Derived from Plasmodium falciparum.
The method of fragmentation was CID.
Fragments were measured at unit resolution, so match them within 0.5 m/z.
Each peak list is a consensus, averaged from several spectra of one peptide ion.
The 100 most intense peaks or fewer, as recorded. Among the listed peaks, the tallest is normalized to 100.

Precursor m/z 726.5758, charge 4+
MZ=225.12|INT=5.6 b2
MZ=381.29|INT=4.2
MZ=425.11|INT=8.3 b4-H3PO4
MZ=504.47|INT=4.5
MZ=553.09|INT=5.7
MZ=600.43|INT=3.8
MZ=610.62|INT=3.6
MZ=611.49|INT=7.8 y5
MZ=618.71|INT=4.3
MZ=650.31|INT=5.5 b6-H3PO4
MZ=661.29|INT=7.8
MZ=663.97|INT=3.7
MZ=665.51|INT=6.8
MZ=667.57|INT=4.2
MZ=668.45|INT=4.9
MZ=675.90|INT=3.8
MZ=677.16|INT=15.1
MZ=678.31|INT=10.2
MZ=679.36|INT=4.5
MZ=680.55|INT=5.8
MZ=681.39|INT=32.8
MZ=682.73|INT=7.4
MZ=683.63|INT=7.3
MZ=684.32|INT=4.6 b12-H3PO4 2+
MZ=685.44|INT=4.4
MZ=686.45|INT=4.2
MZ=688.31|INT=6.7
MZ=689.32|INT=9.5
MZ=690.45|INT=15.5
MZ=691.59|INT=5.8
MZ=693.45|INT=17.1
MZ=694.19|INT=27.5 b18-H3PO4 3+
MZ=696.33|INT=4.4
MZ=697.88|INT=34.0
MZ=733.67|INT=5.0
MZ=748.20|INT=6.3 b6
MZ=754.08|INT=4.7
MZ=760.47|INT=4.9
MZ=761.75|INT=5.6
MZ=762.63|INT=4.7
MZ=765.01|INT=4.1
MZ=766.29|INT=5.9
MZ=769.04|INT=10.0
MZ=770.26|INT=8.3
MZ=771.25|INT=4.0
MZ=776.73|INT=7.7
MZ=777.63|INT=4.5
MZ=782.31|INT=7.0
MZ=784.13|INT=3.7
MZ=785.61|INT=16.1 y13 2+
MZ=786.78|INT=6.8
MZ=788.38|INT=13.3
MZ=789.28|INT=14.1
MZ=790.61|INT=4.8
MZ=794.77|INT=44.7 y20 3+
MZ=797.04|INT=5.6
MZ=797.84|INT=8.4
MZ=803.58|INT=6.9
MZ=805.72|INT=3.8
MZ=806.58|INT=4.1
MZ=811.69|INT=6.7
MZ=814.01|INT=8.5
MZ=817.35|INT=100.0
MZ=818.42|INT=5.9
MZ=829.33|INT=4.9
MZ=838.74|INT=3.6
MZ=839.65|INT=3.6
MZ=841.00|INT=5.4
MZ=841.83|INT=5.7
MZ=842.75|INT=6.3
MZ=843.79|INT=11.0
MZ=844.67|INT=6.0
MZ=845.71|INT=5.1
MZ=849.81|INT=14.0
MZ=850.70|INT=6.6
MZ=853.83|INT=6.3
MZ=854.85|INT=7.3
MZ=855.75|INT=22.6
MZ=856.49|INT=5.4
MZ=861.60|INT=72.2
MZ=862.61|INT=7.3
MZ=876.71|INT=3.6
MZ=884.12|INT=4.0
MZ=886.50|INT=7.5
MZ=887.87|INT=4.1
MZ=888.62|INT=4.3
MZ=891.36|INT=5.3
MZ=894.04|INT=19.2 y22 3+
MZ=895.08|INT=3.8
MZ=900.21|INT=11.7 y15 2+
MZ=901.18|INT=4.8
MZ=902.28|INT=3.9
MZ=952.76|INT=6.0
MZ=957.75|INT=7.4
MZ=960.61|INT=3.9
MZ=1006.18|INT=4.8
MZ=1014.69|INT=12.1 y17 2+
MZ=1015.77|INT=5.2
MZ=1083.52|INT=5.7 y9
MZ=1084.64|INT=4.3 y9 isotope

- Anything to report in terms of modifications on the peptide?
  Yes (phosphorylation on S4).

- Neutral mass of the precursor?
  2902.274 Da, the result of (m/z minus 1.00728) times 4.

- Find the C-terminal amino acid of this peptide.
  It is lysine (K).

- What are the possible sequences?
  SHMS[Phospho]PQKNDNDMNKINQDDIIHTK
Estimated probability: 0.90
Other candidates: S[Phospho]HMSPQKNDNDMNKINQDDIIHTK, probability 0.05
The doubt is over which residue is modified.

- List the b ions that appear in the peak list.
  b2 and b6.

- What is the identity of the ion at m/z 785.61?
  The ion y13 2+ accounts for m/z 785.61: the last 13 residues (MNKINQDDIIHTK), charge 2+.

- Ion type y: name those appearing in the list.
  y5, y9, y13, y15, y17, y20 and y22.